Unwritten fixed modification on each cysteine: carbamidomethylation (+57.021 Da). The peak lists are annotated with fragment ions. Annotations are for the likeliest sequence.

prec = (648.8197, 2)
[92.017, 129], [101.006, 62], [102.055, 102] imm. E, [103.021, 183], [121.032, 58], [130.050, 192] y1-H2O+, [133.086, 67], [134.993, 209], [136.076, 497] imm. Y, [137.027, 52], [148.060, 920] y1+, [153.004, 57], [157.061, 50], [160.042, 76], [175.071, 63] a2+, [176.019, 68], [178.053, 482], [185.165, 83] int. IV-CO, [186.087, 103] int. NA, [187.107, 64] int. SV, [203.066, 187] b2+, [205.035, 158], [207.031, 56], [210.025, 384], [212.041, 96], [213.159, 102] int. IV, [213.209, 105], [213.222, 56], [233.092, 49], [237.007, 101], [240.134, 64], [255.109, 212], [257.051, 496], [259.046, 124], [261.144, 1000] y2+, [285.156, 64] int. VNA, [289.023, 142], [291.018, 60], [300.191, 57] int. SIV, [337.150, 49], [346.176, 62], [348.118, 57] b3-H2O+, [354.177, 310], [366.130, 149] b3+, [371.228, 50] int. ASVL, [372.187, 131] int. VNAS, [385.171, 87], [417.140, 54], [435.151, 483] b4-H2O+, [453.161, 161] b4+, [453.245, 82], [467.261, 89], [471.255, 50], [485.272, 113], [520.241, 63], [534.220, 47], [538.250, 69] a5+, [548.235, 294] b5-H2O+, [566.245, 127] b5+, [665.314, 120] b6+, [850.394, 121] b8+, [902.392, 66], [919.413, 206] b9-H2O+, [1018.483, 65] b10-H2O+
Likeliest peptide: SDYSIVNASVLE
How sure: 0.99
Monoisotopic mass: 1295.6245 Da; Backbone bonds with an ion: 8 of 11; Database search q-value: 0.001; Taxon: Homo sapiens; Precursor neutral mass: 1295.625 Da; Residues the ladder does not order: S1-D2, N7-A8, S9-V10

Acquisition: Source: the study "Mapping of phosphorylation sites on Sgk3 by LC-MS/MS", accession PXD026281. Derived from Homo sapiens. Protease: Glu-C. Acquired on Q Exactive. Processing: isotope clusters collapsed and converted to charge 1; other peaks left as measured.